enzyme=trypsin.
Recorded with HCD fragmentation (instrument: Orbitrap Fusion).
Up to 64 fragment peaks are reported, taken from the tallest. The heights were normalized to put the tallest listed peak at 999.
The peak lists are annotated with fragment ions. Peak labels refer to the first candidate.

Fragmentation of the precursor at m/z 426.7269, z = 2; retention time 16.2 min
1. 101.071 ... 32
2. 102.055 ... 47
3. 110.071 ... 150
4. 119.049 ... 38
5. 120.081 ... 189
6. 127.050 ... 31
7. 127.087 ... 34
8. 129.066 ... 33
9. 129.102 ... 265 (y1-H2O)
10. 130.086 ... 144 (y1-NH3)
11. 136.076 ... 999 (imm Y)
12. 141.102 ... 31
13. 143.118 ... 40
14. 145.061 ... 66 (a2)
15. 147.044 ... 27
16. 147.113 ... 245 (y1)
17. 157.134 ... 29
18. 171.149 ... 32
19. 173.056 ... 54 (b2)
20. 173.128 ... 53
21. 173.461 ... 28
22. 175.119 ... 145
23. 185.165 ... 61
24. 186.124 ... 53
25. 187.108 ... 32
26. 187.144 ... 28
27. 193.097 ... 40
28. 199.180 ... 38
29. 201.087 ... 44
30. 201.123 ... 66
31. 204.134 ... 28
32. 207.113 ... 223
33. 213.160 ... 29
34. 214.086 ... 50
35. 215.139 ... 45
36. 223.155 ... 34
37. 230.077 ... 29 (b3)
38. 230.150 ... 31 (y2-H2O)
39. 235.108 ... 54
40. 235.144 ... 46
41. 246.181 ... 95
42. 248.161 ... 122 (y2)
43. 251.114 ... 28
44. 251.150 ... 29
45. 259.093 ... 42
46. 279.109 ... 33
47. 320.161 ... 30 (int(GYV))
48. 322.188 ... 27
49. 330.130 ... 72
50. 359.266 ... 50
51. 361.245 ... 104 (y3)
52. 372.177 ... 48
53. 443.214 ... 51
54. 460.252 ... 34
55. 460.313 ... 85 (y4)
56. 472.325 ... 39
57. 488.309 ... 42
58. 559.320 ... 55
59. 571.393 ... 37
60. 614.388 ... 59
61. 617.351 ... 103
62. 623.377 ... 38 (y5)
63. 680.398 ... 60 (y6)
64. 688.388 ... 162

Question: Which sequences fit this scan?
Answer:
  DGGYVLTK | 0.99

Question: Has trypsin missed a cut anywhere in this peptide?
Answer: Zero.